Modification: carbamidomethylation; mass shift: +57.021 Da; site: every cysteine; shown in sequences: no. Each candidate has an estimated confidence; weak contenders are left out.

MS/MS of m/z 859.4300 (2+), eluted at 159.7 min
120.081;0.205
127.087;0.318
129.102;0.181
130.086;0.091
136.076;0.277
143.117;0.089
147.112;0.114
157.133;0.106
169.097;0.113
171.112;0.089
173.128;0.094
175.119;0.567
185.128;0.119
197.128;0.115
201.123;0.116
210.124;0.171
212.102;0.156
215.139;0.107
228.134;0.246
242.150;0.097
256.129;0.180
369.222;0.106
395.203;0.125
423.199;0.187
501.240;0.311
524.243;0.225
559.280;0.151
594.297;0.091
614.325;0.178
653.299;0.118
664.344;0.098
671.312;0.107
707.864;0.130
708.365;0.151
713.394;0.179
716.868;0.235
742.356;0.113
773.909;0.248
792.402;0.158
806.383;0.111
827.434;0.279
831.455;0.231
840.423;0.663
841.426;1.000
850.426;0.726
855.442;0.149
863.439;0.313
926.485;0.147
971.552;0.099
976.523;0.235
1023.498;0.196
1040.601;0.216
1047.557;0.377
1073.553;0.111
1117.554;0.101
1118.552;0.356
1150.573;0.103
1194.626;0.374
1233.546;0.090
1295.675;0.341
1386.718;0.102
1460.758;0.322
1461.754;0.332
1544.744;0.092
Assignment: VGEHTFALAQQFVDR (fairly high, 90%)
Chemical formula: C77H116N22O23 | Intensity explained: 38% | Observed mass: 1716.845 Da
Identified fragments:
175.12 → y_1+
664.34 → y_5+
792.40 → y_6+
863.44 → y_7+
976.52 → y_8+
1047.56 → y_9+
1194.63 → y_10+
1295.68 → y_11+
716.87 → y_12++
423.20 → b_4+
524.24 → b_5+
671.31 → b_6+
742.36 → b_7+
855.44 → b_8+
707.86 → y_12-H2O++
708.37 → y_12-NH3++
1544.74 → y_13-NH3+
653.30 → b_6-H2O+
129.10 → a_2+
395.20 → a_4+
850.43 → precursor-H2O++
120.08 → imm F

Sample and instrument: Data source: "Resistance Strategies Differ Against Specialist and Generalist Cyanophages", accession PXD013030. Sample details: organism: Synechococcus; treatment: cyanophage infection. Protease for the digest: trypsin. The measurements used Q Exactive as the mass spectrometer and HCD for fragmentation.